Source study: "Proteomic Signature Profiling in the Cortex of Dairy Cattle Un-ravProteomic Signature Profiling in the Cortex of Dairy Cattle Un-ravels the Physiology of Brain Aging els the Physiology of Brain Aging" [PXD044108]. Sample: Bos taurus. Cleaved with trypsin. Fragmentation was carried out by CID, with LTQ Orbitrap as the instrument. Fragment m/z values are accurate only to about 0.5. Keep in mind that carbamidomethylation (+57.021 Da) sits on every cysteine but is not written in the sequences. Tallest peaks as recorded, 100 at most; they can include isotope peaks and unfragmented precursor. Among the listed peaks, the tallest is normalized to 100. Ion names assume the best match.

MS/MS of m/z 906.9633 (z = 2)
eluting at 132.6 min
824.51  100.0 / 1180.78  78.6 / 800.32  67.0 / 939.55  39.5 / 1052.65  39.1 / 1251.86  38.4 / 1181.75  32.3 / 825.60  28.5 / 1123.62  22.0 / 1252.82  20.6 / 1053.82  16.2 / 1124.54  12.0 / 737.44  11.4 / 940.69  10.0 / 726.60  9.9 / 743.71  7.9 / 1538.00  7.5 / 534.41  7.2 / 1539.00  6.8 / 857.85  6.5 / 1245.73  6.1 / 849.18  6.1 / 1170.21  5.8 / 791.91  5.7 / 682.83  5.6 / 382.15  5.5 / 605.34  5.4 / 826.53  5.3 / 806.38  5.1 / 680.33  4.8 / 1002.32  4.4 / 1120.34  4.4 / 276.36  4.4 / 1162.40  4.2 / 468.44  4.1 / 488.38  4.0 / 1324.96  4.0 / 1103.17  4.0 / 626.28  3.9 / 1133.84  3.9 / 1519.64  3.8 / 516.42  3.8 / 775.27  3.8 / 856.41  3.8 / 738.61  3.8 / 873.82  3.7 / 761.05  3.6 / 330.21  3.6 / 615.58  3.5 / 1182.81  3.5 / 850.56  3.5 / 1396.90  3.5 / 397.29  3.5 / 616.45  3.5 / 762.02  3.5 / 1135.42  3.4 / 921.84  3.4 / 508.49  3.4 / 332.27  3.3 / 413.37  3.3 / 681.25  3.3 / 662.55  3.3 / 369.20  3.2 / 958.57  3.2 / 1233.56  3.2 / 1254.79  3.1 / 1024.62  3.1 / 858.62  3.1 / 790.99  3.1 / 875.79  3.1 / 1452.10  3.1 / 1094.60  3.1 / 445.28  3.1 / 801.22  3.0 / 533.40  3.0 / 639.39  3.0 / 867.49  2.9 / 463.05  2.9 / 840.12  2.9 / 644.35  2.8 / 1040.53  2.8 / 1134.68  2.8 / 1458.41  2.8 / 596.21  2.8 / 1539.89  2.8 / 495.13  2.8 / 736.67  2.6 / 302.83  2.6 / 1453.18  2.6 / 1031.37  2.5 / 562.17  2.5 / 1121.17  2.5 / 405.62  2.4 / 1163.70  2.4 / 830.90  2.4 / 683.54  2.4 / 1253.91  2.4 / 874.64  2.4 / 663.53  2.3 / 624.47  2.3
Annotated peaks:
276.36,y2
516.42,y4-NH3
533.40,y4
534.41,a5
605.34,a6
726.60,y14++
737.44,y6
738.61,y6 M+1
800.32,y15++
824.51,y7
825.60,y7 M+1
939.55,y8
940.69,y8 M+1
1052.65,y9
1053.82,y9 M+1
1123.62,y10
1124.54,y10 M+1
1163.70,y11-NH3
1180.78,y11
1181.75,y11 M+1
1251.86,y12
1252.82,y12 M+1
Top candidate: VDFSLAGALN[Deamidated]SGFKETR
Confidence: very strong
Other candidates: nothing close
PTMs: deamidation on N10
Calculated mass: 1811.9054 Da
Precursor mass error: +3.7 ppm
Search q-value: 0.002
Species: Bos taurus
Precursor neutral mass: 1811.912 Da
Residues the ladder does not order: V1-D2, S4-L5, G12-F13, K14-E15, T16-R17